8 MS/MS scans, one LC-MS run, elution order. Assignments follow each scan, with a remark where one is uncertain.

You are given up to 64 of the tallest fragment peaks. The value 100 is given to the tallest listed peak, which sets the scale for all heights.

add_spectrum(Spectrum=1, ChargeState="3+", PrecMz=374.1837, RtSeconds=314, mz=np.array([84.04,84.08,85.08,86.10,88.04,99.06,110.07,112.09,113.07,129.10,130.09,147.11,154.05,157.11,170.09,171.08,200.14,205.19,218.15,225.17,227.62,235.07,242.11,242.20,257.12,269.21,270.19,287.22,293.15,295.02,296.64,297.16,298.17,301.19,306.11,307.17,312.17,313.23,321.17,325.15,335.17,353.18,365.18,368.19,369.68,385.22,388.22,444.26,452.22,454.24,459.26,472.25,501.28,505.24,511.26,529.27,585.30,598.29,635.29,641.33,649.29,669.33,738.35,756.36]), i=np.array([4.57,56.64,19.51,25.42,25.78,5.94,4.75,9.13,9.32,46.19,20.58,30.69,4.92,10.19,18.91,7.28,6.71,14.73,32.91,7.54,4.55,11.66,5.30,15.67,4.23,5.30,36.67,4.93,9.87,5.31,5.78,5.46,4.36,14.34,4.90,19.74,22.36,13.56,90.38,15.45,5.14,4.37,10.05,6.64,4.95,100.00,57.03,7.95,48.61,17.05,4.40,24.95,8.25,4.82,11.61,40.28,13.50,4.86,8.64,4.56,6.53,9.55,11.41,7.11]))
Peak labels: 147.11: y1 +K, 218.15: y2 +A, 365.18: y3 +M[+15.9949], 452.22: y4 +S, 296.64: y6²⁺ +S[-18.0106]A, 649.29: y7 +G, 325.15: y7²⁺, 270.19: b2 +RL, 385.22: b3 +D, 472.25: b4 +S, 529.27: b5 +G, 598.29: b6 +S[-18.0106], 669.33: b7 +A, 335.17: b7²⁺, 756.36: b8 +S, 129.10: y1-H2O, 130.09: y1-NH3, 200.14: y2-H2O, 301.19: y3-CH4SO, 388.22: y4-CH4SO, 459.26: y5-CH4SO, 505.24: y5-H2O, 585.30: y7-CH4SO, 293.15: y7-CH4SO²⁺, 368.19: b3-NH3, 454.24: b4-H2O, 227.62: b4-H2O²⁺, 511.26: b5-H2O, 738.35: b8-H2O, 369.68: b8-H2O²⁺, 242.20: a2, 444.26: a4, 501.28: a5, 641.33: a7, 235.07: internal SM[+15.9949], 306.11: internal ASM[+15.9949], 84.08: imm(K-NH3), 86.10: imm(L/I), 88.04: imm(D), 112.09: imm(R-NH3)
Suggested sequence: RLDSGS[-18.0106]ASM[+15.9949]AK (85%)
Calculated monoisotopic mass: 1119.5343 Da
Protein match: Long-chain specific acyl-CoA dehydrogenase, mitochondrial (Acadl, P51174)

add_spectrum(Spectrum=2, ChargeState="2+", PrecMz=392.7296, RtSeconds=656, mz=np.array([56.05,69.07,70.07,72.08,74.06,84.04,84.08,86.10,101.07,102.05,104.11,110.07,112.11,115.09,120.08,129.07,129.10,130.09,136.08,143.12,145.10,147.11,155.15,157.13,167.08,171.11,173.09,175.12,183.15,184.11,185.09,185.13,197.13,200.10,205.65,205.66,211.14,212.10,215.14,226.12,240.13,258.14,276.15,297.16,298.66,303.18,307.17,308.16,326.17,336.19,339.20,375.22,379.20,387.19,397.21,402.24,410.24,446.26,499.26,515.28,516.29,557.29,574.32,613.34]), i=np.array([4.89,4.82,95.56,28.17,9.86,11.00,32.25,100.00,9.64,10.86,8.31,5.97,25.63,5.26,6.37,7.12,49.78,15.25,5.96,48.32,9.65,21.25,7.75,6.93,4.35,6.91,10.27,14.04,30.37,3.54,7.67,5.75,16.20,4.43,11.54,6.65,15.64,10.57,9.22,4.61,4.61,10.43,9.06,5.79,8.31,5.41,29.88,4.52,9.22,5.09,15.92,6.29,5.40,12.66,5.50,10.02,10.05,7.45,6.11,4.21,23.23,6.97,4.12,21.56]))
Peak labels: 147.11: y1 +K, 276.15: y2 +E, 375.22: y3 +V, 446.26: y4 +A, 574.32: y5 +Q, 211.14: b2 +[+26.0157]-IA, 339.20: b3 +Q, 410.24: b4 +A, 129.10: y1-H2O, 130.09: y1-NH3, 258.14: y2-H2O, 557.29: y5-NH3, 112.11: a1, 183.15: a2, 72.08: imm(V), 84.04: imm(E-H2O), 84.08: imm(K-NH3), 86.10: imm(L/I), 101.07: imm(Q), 102.05: imm(E)
Suggested sequence: [+26.0157]-IAQAVEK (90%)
Calculated monoisotopic mass: 783.4491 Da
Protein match: Beta-enolase (Eno3, P21550)

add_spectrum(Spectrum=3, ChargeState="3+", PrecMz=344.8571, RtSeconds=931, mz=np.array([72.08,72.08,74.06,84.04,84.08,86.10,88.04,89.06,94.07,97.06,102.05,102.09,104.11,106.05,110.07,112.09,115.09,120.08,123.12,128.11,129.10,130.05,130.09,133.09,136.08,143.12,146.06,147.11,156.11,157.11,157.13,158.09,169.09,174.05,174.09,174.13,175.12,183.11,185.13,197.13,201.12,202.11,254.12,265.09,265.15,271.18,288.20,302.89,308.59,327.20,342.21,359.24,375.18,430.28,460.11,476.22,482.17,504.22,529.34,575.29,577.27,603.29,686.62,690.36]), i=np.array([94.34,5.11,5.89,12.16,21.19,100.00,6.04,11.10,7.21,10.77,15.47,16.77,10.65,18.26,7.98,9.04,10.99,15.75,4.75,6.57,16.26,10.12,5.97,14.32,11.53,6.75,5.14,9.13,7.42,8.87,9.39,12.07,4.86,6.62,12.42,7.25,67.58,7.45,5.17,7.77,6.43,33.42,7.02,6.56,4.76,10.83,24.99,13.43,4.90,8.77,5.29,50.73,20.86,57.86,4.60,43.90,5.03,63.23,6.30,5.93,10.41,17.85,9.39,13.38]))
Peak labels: 175.12: y1 +R, 288.20: y2 +L, 359.24: y3 +A, 430.28: y4 +A, 529.34: y5 +V, 375.18: b2 +RW[+31.9898], 504.22: b3 +E, 603.29: b4 +V, 157.11: y1-H2O, 158.09: y1-NH3, 271.18: y2-NH3, 342.21: y3-NH3, 476.22: a3, 575.29: a4, 157.13: internal AL-CO, 185.13: internal AL, 72.08: imm(V), 84.04: imm(E-H2O), 86.10: imm(L/I), 102.05: imm(E), 112.09: imm(R-NH3)
Suggested sequence: RW[+31.9898]EVAALR (90%)
Calculated monoisotopic mass: 1031.5512 Da
Protein match: Cytochrome b-c1 complex subunit 2, mitochondrial (Uqcrc2, Q9DB77)

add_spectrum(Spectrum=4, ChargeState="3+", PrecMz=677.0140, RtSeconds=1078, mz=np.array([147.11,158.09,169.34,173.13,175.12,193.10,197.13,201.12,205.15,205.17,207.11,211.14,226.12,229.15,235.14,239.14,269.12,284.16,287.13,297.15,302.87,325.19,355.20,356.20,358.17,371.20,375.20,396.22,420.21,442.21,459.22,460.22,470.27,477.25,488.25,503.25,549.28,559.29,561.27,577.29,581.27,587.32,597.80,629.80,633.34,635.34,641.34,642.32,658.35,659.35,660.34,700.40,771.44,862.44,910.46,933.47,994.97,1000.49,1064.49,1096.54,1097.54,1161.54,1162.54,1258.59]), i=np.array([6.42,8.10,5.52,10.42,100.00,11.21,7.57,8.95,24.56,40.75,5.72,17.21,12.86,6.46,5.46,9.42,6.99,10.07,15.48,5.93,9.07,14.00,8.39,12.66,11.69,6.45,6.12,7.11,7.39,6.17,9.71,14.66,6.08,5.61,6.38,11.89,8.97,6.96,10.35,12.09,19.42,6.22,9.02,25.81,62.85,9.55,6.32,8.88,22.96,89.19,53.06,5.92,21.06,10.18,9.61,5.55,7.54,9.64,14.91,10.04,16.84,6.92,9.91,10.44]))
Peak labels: 147.11: y1 +K, 1064.49: y8, 1161.54: y9 +P, 581.27: y9²⁺, 1258.59: y10 +P, 629.80: y10²⁺, 297.15: b3 +APQ, 396.22: b4 +V, 559.29: b5 +Y, 658.35: b6 +V, 771.44: b7 +L, 1000.49: y8-CH4SO, 1097.54: y9-CH4SO, 549.28: y9-CH4SO²⁺, 597.80: y10-CH4SO²⁺, 1162.54: y9 iso1
Suggested sequence: APQVYVLPPPEEEM[+15.9949]TK[+57.0215]K (65%)

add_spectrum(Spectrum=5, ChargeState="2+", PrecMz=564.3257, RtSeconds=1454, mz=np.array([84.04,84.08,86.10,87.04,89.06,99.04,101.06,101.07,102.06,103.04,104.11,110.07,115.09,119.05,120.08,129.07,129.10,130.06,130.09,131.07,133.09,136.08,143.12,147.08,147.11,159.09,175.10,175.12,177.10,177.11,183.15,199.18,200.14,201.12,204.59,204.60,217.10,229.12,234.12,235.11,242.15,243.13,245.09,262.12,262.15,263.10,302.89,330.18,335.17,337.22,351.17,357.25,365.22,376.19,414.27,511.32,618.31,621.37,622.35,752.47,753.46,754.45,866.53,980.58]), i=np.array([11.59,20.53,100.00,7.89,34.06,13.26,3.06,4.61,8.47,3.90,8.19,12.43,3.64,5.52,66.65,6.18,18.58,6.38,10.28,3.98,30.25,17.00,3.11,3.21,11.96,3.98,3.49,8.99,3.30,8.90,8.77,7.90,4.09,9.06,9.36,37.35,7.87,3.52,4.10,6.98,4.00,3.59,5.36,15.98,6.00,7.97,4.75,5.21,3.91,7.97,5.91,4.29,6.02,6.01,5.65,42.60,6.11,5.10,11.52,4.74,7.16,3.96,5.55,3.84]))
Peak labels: 147.11: y1 +K, 357.25: y3 +PI, 414.27: y4 +G, 511.32: y5 +P, 752.47: y7 +IQ, 980.58: y9 +N[+0.9840]I, 263.10: b2 +FN[+0.9840], 376.19: b3 +I, 129.10: y1-H2O, 130.09: y1-NH3, 622.35: y6-NH3, 245.09: b2-H2O, 235.11: a2, 365.22: internal PGPI, 84.04: imm(Q-NH3), 84.08: imm(K-NH3), 86.10: imm(L/I), 101.07: imm(Q), 120.08: imm(F)
Suggested sequence: FN[+0.9840]IIQPGPIK (30%)

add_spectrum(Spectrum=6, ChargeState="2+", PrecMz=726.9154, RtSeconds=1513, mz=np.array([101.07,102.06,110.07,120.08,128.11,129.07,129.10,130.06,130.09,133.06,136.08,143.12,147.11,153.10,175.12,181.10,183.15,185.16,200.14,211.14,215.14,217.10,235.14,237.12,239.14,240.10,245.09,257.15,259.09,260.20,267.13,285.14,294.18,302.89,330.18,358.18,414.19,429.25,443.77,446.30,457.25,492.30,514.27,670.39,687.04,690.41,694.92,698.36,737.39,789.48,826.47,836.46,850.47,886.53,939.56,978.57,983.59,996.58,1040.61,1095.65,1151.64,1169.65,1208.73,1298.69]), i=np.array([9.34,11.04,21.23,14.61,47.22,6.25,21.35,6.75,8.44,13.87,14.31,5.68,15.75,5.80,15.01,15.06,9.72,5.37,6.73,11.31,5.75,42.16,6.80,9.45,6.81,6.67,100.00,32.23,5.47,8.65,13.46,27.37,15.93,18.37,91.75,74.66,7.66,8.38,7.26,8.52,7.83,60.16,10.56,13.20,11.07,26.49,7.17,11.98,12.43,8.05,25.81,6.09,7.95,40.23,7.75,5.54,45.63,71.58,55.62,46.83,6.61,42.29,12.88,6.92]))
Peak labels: 147.11: y1 +K, 260.20: y2 +L, 446.30: y4 +SV, 670.39: y6 +SH, 826.47: y8 +GV, 939.56: y9 +L, 996.58: y10 +G, 1095.65: y11 +V, 1208.73: y12 +L, 245.09: b2 +[+26.0157]-M[+15.9949]A, 358.18: b3 +L, 457.25: b4 +V, 514.27: b5 +G, 129.10: y1-H2O, 130.09: y1-NH3, 978.57: y10-H2O, 181.10: b2-CH4SO, 294.18: b3-CH4SO, 217.10: a2, 330.18: a3, 429.25: a4, 694.92: p-CH4SO²⁺, 110.07: imm(H)
Suggested sequence: [+26.0157]-M[+15.9949]ALVGLGVSHSVLK (85%)
Calculated monoisotopic mass: 1451.8170 Da
Protein match: Cytochrome b-c1 complex subunit 2, mitochondrial (Uqcrc2, Q9DB77)

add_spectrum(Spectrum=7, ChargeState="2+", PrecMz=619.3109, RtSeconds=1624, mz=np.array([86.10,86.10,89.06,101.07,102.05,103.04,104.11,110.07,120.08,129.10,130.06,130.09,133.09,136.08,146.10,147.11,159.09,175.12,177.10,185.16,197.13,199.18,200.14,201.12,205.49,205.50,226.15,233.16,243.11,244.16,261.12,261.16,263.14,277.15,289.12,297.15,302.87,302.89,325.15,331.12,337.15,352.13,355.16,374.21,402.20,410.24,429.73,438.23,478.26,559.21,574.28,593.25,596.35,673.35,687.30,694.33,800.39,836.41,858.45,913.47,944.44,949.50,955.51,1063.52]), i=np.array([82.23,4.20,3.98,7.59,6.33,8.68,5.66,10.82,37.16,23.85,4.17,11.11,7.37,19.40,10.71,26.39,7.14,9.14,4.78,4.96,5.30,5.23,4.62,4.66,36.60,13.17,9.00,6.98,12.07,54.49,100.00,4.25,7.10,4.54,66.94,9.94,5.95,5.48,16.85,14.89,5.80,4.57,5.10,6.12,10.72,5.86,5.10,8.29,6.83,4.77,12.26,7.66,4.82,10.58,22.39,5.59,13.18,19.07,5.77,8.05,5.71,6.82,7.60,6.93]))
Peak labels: 147.11: y1 +K, 244.16: y2 +P, 574.28: y5 +SQD, 673.35: y6 +V, 836.41: y7 +Y, 949.50: y8 +I, 289.12: b2 +[+26.0157]-DF, 402.20: b3 +I, 129.10: y1-H2O, 130.09: y1-NH3, 226.15: y2-H2O, 261.12: a2, 374.21: a3, 233.16: internal FI-CO, 261.16: internal FI, 263.14: internal YV, 277.15: internal IY, 331.12: internal SQD, 86.10: imm(L/I), 101.07: imm(Q), 120.08: imm(F), 136.08: imm(Y)
Suggested sequence: [+26.0157]-DFIYVSQDPK (80%)

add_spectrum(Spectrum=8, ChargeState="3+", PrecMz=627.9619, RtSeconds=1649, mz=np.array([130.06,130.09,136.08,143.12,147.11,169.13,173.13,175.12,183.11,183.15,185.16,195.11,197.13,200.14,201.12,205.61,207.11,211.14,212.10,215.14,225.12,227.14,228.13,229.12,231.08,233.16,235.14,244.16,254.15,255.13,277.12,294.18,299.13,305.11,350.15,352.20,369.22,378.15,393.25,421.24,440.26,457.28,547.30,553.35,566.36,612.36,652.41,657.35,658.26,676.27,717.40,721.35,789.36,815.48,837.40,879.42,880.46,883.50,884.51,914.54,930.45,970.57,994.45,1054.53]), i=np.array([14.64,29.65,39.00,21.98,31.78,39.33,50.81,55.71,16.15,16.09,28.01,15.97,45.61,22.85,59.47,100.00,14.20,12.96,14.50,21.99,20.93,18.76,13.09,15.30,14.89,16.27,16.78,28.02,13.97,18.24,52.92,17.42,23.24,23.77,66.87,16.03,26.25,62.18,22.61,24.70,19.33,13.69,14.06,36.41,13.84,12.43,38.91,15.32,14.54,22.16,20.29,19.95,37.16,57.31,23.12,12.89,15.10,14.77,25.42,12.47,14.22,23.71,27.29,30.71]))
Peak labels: 147.11: y1 +K, 721.35: y6, 879.42: y8 +SA, 994.45: y9 +D, 231.08: b2 +[+42.0106]-MG, 378.15: b3 +F, 676.27: b6 +PSN, 789.36: b7 +I, 130.09: y1-NH3, 457.28: y4-CH4SO, 657.35: y6-CH4SO, 930.45: y9-CH4SO, 658.26: b6-H2O, 350.15: a3
Suggested sequence: [+42.0106]-MGFPSNIVDSAAENM[+15.9949]IK (90%)
Calculated monoisotopic mass: 1880.8648 Da
Protein match: Succinate--CoA ligase [ADP-forming] subunit beta, mitochondrial (Sucla2, Q9Z2I9)

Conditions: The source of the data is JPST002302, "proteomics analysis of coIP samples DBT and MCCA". Source species: Mus musculus. Experimental condition: genotype: wild type; treatment: anti-MCCA antibody pull-down. The sample was digested using trypsin. Which instrument and fragmentation? Q Exactive and HCD.